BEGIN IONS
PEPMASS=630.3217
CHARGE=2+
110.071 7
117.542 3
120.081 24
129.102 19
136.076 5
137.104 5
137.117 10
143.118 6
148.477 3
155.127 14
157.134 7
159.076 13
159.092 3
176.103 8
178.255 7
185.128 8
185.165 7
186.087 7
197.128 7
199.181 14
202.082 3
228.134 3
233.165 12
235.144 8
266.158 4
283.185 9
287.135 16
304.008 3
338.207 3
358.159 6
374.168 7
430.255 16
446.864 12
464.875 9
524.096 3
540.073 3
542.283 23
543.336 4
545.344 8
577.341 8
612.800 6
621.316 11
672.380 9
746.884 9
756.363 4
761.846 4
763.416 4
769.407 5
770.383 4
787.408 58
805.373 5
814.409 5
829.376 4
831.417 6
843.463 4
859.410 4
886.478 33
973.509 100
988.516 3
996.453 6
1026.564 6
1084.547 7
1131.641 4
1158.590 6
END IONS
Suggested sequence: TGQSVDELFQK(+8) 0.99
PTMs: a heavy SILAC label on K11 | Monoisotopic mass: 1258.6285 Da | Precursor mass error: +0.3 ppm | Matched intensity: 59% | Backbone bonds with an ion: 10 of 10 | From protein: Ras-related protein Rab-24 (RAB24, Q969Q5) | Protein's organism: Homo sapiens
Peaks accounted for: Imm-F (120.081), y1-H2O (137.117), y1 (155.127), b2 (159.076), internal GQ (186.087), y2-NH3 (266.158), y2 (283.185), b3 (287.135), internal DEL (358.159), b4 (374.168), y3 (430.255), y9-H2O++ (542.283), y4 (543.336), prec-H2O++ (621.316), y5 (672.380), y6-NH3 (770.383), y6 (787.408), y7 (886.478), y8 (973.509), y9-NH3 (1084.547), y10 (1158.590)

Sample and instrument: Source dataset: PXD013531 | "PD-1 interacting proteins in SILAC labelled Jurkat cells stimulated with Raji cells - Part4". In terms of species, the sample is from Homo sapiens. The sample was digested using trypsin. Acquisition instrument: Orbitrap Fusion Lumos. Charge deconvolution was applied to those fragments whose charge was readable.